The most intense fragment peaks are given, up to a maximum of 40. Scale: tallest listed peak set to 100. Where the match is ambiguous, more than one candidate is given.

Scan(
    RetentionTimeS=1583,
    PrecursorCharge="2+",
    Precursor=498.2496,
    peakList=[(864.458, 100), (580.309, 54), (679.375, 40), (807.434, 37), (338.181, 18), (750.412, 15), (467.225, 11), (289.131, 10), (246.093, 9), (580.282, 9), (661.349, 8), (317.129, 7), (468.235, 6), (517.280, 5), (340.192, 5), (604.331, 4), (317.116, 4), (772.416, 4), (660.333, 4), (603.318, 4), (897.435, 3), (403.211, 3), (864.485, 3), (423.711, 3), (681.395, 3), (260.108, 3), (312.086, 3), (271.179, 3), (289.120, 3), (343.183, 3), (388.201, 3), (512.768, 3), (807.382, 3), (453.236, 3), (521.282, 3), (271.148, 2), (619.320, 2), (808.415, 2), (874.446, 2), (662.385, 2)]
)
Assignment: MGGAVLEYR (0.99)
PTMs: none; Molecular formula: C43H70N12O13S; Monoisotopic mass: 994.4906 Da; Error: -6.0 ppm; Intensity explained: 75%; Bond coverage: 7 of 8; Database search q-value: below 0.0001; From protein: Hot dog superfamily thioesterase (CCNA_00361, A0A0H3C3E4); Protein positions: 227-235; Organism: Caulobacter vibrioides; Precursor neutral mass: 994.485 Da; Order not fixed by the main ion series: Y8-R9
Peak assignments:
y2: 338.181
y3: 467.225
y4: 580.309
y5: 679.375
y5 2+: 340.192
y6: 750.412
y7: 807.434
y8: 864.458
b3: 246.093
b4: 317.129
a4: 289.131

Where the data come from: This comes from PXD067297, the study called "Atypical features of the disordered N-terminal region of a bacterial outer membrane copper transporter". The sample material stems from Caulobacter vibrioides NA1000. Protein digestion was performed with trypsin. The instrument in this experiment was timsTOF Pro.